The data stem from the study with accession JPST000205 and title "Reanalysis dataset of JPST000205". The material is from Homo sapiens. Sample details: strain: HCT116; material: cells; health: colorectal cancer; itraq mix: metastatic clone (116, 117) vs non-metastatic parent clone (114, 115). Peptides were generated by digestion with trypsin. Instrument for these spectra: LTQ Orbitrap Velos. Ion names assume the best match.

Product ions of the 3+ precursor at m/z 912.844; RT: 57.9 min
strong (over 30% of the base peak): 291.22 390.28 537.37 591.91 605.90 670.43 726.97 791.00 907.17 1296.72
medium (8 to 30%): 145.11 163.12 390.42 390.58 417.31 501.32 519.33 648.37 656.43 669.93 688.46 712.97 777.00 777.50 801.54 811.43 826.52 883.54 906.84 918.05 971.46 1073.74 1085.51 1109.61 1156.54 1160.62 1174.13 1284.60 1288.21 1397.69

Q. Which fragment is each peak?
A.
tag ion: 145.11
y1: 291.22
y2: 390.28
b1: 417.31
y3-H2O: 501.32
y3: 519.33
b6++: 537.37
b7++: 605.90
y4: 648.37
b8++: 670.43
b4: 688.46
b9++: 726.97
b10++: 791.00
b5: 801.54
y5: 811.43
b11++: 826.52
b12++: 883.54
prec-H2O+++: 906.84
prec-NH3+++: 907.17
y6: 971.46
b6: 1073.74
y7: 1085.51
b15++: 1109.61
y8: 1156.54
y17++: 1160.62
b16++: 1174.13
y9: 1284.60
y10: 1397.69

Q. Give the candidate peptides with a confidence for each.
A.
1. (itraq4)-K(itraq4)LTGIK(itraq4)HELQANC(cam)YEEVK(itraq4) - 99%

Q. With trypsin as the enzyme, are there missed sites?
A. missed=2; after K1 and K6.

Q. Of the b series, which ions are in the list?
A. b1, b4, b5, b6, b7, b8, b9, b10, b11, b12, b15 and b16.